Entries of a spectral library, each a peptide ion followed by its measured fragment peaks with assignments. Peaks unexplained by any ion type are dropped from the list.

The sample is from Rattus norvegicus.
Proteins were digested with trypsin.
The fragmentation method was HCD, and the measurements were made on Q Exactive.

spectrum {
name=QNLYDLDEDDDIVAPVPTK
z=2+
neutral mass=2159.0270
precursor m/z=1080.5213
MZ|I(rel)|Ion
147.112|9|y1
197.128|6|internal PV
199.108|4|internal PT
201.123|6|internal DL-CO
225.098|11|b2-H2O
226.081|14|b2-NH3
228.134|6|internal NL
229.118|8|internal DL
243.108|40|b2
248.160|8|y2
327.202|7|y3-H2O
338.182|9|b3-H2O
339.166|27|b3-NH3
345.213|100|y3
356.193|31|b3
392.181|9|internal LYD
502.228|14|b4-NH3
519.257|4|b4
541.334|43|y5
612.370|38|y6
616.270|14|b5-H2O
617.258|19|b5-NH3
634.285|7|b5
711.441|10|y7
730.344|7|b6-NH3
824.530|4|y8
939.546|4|y9
1071.505|8|precursor-H2O++
1072.008|12|precursor-NH3++
1169.614|10|y11
1281.623|3|y12-NH3
1298.654|12|y12
1318.516|7|b11-H2O
1413.674|25|y13
1526.767|13|y14
1641.779|18|y15
1642.779|21|y15 isotope
1804.853|12|y16
1805.844|17|y16 isotope
}
Conf.: 0.99